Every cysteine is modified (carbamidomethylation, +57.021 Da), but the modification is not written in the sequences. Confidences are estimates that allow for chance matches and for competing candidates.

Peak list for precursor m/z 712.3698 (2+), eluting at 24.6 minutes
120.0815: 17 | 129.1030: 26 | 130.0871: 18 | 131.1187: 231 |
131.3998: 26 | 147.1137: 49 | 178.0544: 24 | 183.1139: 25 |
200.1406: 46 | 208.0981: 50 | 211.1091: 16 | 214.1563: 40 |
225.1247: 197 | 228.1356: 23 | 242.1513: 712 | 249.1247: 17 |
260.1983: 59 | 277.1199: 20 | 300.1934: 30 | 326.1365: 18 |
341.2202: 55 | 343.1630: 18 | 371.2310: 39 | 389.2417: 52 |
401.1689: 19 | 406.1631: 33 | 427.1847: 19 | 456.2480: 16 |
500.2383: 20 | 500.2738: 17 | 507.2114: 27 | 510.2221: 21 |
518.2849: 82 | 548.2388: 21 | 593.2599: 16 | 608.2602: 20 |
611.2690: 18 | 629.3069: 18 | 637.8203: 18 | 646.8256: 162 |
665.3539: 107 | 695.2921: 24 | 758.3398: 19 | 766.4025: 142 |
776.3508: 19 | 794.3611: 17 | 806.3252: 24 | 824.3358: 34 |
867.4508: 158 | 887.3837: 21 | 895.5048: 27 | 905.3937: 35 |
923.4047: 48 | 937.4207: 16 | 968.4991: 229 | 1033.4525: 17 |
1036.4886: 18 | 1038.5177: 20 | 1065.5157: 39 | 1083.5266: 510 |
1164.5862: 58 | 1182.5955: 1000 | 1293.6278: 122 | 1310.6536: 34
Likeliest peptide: IQVDTTTFEEIK [99%]
Molecular formula: C63H102N14O23; Explained intensity: 81%; Backbone bonds with an ion: 11 of 11; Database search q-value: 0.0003; Protein's organism: Kuenenia stuttgartiensis; Observed mass: 1422.725 Da; Residues whose order the peaks leave open: none
Marked peaks:
ion	m/z
F immonium	120.08
y1-H2O	129.10
y1-NH3	130.09
y1	147.11
int(QV-CO)	200.14
a2	214.16
b2-NH3	225.12
int(QV)	228.14
b2	242.15
int(TF)	249.12
y2	260.20
int(FE)	277.12
b3	341.22
int(QVD)	343.16
y3-H2O	371.23
y3	389.24
int(FEE)	406.16
b4	456.25
y4-H2O	500.27
int(TFEE)	507.21
y4	518.28
y11-H2O++	646.83
y5	665.35
y6	766.40
y7	867.45
y8	968.50
y9-H2O	1065.52
y9	1083.53
y10-H2O	1164.59
y10	1182.60
y11-NH3	1293.63
y11	1310.65

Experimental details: Sample: Candidatus Kuenenia stuttgartensis. Recorded for this sample: run type: fraction series; strain: CSTR1; material: cell extract; extract: size exclusion fraction F3 (0.5 mL); fraction: F3. The protein sample was treated with trypsin for digestion. The peptide ions were fragmented by HCD; the mass spectrometer was Orbitrap Fusion.